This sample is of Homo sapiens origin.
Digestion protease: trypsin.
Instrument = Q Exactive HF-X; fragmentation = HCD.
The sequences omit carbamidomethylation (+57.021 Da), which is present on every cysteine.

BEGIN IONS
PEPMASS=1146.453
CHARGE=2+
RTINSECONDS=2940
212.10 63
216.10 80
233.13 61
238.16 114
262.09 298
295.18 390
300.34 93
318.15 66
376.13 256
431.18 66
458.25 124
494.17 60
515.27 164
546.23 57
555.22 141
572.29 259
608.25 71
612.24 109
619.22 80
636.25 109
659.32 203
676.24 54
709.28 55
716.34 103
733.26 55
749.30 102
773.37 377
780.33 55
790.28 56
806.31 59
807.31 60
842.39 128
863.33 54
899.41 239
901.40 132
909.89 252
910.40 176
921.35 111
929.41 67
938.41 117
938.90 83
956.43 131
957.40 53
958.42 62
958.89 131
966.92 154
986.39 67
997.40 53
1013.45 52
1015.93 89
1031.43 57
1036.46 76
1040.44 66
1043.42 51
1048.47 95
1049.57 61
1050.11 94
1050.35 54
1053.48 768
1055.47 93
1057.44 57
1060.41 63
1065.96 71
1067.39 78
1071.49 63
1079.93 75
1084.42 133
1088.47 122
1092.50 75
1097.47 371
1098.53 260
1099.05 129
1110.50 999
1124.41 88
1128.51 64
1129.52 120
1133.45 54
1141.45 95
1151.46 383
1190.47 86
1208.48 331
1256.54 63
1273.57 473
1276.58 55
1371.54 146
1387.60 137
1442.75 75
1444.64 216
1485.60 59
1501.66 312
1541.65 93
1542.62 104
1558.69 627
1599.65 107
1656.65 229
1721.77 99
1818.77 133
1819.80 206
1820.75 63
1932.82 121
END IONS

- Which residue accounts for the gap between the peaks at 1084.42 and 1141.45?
  The spacing comes out at 57.03. That corresponds to glycine (G), residue mass 57.02.

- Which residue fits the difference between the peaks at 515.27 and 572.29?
  A difference of 57.02 is observed; it matches glycine (G), residue mass 57.02.

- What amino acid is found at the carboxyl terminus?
  Arginine [R].

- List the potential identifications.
  NM[+15.9949]GGPYGGGNYGPGGS[+79.9663]GGSGGYGGR[+6.0201]
Assignment confidence: 99%

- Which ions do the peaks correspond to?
  212.10 is int GGP | 238.16 is y2 | 262.09 is b2 | 295.18 is y3 | 318.15 is int GPY | 376.13 is b4 | 458.25 is y4 | 515.27 is y5 | 546.23 is int PYGGGN | 572.29 is y6 | 608.25 is a6 | 619.22 is b6-NH3 | 636.25 is b6 | 659.32 is y7 | 676.24 is b7-NH3 | 716.34 is y8 | 733.26 is b8-NH3 | 773.37 is y9 | 790.28 is b9-NH3 | 807.31 is b9 | 842.39 is y10-H3PO4 | 899.41 is y11-H3PO4 | 909.89 is y21-H3PO4^2+ | 921.35 is b10 | 938.41 is y22-H3PO4^2+ | 956.43 is y12-H3PO4 | 958.89 is y21^2+ | 966.92 is y23-H3PO4^2+ | 997.40 is y11 | 1015.93 is y23^2+ | 1040.44 is y24-H3PO4^2+ | 1053.48 is y13-H3PO4 | 1067.39 is b11-NH3 | 1084.42 is b11 | 1097.47 is prec-H3PO4^2+ | 1110.50 is y14-H3PO4 | 1124.41 is b12-NH3 | 1133.45 is y13-H2O | 1141.45 is b12 | 1151.46 is y13 | 1190.47 is y14-H2O | 1208.48 is y14 | 1273.57 is y15-H3PO4 | 1371.54 is y15 | 1387.60 is y16-H3PO4 | 1444.64 is y17-H3PO4 | 1485.60 is y16 | 1501.66 is y18-H3PO4 | 1542.62 is y17 | 1558.69 is y19-H3PO4 | 1599.65 is y18 | 1656.65 is y19 | 1721.77 is y20-H3PO4 | 1818.77 is y21-H3PO4 | 1932.82 is y23-H3PO4

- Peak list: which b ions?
  b2, b4, b6, b9, b10, b11 and b12.